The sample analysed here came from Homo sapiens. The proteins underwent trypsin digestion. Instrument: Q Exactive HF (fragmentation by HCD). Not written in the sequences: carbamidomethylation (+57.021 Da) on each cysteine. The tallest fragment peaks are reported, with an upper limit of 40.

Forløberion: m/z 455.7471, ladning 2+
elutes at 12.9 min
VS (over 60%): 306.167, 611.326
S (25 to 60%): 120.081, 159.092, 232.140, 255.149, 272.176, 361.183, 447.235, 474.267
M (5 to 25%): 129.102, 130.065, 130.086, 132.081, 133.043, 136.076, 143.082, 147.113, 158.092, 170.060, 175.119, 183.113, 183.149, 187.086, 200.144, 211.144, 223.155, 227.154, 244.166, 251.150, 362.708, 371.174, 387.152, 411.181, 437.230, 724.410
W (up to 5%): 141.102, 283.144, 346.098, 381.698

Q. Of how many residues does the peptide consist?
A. It contains 7 residues.

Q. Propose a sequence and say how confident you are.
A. WIHIEGR
Assignment confidence: 99%

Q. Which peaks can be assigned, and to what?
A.
175.119 y1+
232.140 y2+
361.183 y3+
474.267 y4+
611.326 y5+
306.167 y5++
724.410 y6+
362.708 y6++
437.230 b3+
158.092 y1-NH3+
272.176 a2+
447.235 precursor-NH3++
223.155 internal IH-CO
251.150 internal IH
159.092 imm. W

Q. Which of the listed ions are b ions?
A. b3.